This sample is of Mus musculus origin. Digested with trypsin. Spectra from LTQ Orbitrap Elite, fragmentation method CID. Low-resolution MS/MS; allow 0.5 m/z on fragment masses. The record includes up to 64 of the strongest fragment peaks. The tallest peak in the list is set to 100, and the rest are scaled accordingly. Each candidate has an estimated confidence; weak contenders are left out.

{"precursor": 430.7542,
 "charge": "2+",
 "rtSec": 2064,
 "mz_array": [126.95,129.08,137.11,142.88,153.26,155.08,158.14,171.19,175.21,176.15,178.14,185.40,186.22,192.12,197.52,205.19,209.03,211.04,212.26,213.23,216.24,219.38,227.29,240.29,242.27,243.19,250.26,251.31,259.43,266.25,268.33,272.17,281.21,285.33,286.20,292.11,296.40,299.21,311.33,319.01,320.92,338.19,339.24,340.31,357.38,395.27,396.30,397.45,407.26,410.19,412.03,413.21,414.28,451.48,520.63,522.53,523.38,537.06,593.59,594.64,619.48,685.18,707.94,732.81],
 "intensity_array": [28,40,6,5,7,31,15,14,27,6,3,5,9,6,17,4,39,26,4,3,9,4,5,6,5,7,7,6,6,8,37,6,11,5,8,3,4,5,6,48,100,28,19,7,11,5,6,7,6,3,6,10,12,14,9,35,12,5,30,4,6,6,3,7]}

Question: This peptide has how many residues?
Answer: The peptide is 8 residues long.

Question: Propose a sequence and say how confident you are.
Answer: GPIAALYR
Conf.: 98%

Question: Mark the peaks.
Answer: y1 +R at 175.21 | y2 +Y at 338.19 | y3 +L at 451.48 | y4 +A at 522.53 | y5 +A at 593.59 | b2 +GP at 155.08 | b3 +I at 268.33 | b5 +AA at 410.19 | y1-NH3 at 158.14 | b2-H2O at 137.11 | b3-H2O at 250.26 | a3 at 240.29 | y5 isotope at 594.64